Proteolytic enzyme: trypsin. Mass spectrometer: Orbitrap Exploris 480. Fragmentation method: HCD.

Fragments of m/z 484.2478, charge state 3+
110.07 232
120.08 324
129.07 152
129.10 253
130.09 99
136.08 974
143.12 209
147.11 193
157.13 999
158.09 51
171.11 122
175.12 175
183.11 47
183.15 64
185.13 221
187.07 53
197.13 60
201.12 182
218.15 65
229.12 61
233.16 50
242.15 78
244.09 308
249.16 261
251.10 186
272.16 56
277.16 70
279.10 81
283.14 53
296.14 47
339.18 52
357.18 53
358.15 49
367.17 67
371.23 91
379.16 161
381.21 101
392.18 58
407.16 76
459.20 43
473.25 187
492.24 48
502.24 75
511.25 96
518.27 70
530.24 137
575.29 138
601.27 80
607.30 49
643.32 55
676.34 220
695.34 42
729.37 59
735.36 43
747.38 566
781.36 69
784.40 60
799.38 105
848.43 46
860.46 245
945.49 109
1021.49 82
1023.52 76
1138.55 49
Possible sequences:
#1 ALGADYLATGHYAK [almost certain, 99%]
Calculated mass: 1449.7252 Da
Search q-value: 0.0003
Order not fixed by the main ion series: A1-L2
Annotated peaks:
110.07	imm. H
129.07	int(GA)
129.10	y1-H2O
130.09	y1-NH3
136.08	imm. Y
143.12	int(LG-CO)
147.11	y1
157.13	a2
171.11	int(LG)
185.13	b2
187.07	int(AD)
201.12	y2-NH3
218.15	y2
242.15	b3
244.09	int(GAD)
249.16	int(YL-CO)
251.10	int(DY-CO)
277.16	int(YL)
279.10	int(DY)
296.14	int(TGH)
357.18	int(LGAD)
358.15	int(GHY)
367.17	int(ATGH)
381.21	y3
392.18	int(DYL)
407.16	int(GADY)
459.20	int(TGHY)
518.27	y4
575.29	y5
676.34	y6
729.37	y7-H2O
747.38	y7
860.46	y8
1023.52	y9
1138.55	y10